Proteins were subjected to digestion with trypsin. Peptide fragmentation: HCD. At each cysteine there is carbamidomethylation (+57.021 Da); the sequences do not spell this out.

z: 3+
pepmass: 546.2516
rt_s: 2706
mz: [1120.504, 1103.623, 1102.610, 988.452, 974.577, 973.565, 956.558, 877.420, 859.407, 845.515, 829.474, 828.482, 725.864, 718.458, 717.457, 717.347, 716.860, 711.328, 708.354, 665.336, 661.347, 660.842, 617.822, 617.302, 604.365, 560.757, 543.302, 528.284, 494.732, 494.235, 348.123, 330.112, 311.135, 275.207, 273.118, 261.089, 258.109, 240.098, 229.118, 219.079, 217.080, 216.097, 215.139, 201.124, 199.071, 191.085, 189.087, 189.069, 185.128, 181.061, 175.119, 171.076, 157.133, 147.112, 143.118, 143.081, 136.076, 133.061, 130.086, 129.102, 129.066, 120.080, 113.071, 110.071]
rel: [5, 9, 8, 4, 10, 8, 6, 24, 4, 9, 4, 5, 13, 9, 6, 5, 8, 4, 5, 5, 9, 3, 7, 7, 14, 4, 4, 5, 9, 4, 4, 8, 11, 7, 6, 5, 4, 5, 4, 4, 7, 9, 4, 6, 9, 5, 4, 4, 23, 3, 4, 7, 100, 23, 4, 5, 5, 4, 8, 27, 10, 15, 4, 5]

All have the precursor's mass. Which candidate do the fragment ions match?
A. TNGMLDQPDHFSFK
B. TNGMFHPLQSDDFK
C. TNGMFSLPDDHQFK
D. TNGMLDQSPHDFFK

Choice A (TNGMLDQPDHFSFK).

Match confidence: very strong
Peaks accounted for:
ion	m/z
y1-H2O	129.10
y7	877.42
y1	147.11
imm F	120.08
y8-NH3 2+	494.73
b2-NH3	199.07
b2	216.10
y1-NH3	130.09
y10 2+	617.30
b3	273.12
imm H	110.07
y5	665.34
y9	1120.50
y4	528.28
y8-H2O 2+	494.24
y9 2+	560.76
y8-NH3	988.45
y12 2+	711.33
y7-H2O	859.41